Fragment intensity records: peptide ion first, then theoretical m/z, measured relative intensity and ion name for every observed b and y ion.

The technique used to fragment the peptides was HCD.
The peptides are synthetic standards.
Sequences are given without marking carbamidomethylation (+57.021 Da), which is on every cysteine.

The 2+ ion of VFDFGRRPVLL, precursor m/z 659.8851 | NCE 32
132.1019 (0.03) (y1), 245.1860 (0.10) (y2), 247.1441 (0.08) (b2), 362.1711 (0.09) (b3)
439.7352 (0.06) (b7^2+), 441.3072 (0.05) (y4), 479.3033 (1.00) (y8^2+), 536.8167 (0.10) (y9^2+)
537.7958 (0.05) (b9^2+), 594.3378 (0.08) (b10^2+), 597.4083 (0.04) (y5), 610.3510 (0.07) (y10^2+)
878.4631 (0.04) (b7), 1072.6262 (0.02) (y9)

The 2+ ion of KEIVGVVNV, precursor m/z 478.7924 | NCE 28
118.0863 (0.17) (y1), 232.1292 (0.46) (y2), 258.1448 (0.05) (b2), 313.6972 (0.02) (b6^2+)
331.1976 (0.08) (y3), 363.2314 (0.02) (b7^2+), 371.2289 (0.09) (b3), 470.2973 (0.17) (b4)
487.2875 (0.01) (y5), 527.3188 (0.17) (b5), 586.3559 (0.01) (y6), 626.3872 (1.00) (b6)
725.4556 (0.58) (b7), 839.4985 (0.24) (b8)

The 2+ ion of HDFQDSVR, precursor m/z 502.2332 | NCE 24
253.0931 (1.00) (b2), 361.2194 (0.40) (y3), 643.2471 (0.20) (b5), 751.3734 (1.00) (y6)
866.4003 (1.00) (y7)

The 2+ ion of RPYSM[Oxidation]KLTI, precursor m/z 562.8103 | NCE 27
132.1019 (0.04) (y1), 233.1496 (0.65) (y2), 254.1611 (0.05) (b2), 346.2336 (0.05) (y3)
390.1971 (0.14) (b6^2+), 417.2245 (0.06) (b3), 446.7391 (0.86) (b7^2+), 474.3286 (0.02) (y4)
497.2629 (1.00) (b8^2+), 504.2565 (0.04) (b4), 651.2919 (0.19) (b5), 708.3961 (0.01) (y6)
779.3868 (0.36) (b6), 892.4709 (0.44) (b7), 968.5121 (0.03) (y8), 993.5186 (0.02) (b8)